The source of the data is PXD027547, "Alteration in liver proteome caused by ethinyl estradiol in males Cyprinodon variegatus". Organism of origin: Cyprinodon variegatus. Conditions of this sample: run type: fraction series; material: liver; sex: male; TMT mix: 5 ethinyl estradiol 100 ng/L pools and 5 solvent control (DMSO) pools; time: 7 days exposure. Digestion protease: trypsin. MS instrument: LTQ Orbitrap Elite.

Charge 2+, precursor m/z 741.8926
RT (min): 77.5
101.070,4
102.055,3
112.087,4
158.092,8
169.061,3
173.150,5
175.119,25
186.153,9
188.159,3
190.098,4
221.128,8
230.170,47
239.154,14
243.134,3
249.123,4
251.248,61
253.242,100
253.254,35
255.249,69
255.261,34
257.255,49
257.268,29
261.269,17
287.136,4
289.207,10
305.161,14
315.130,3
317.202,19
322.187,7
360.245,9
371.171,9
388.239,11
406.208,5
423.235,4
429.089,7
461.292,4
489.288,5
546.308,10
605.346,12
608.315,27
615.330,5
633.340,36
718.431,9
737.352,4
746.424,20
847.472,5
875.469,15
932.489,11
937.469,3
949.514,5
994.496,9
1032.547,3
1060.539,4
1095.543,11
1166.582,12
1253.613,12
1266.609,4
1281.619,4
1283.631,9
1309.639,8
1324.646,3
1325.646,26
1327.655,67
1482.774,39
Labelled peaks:
175.119  y1
322.187  y2
423.235  y3
608.315  y5
737.352  y6
937.469  y8
994.496  y9
1095.543  y10
1166.582  y11
317.202  b1
388.239  b2
489.288  b3
546.308  b4
633.340  b5
746.424  b6
875.469  b7
932.489  b8
1060.539  b9
158.092  y1-NH3
305.161  y2-NH3
406.208  y3-NH3
615.330  b5-H2O
289.207  a1
360.245  a2
461.292  a3
605.346  a5
718.431  a6
847.472  a7
1032.547  a9
1482.774  precursor
287.136  internal GQT
315.130  internal EGQ
101.070  Imm-Q
102.055  Imm-E
112.087  Imm-R-NH3
230.170  whole tag
Sequence: [+229.1629]-SATGSLEGQTFR
Est. probability: 99%
PTMs: a TMT 6/10/11-plex tag on the N-terminus; Error: +2.0 ppm; Bond coverage: 11 of 11; Termini: one end was not made by the enzyme; Order taken from the database: none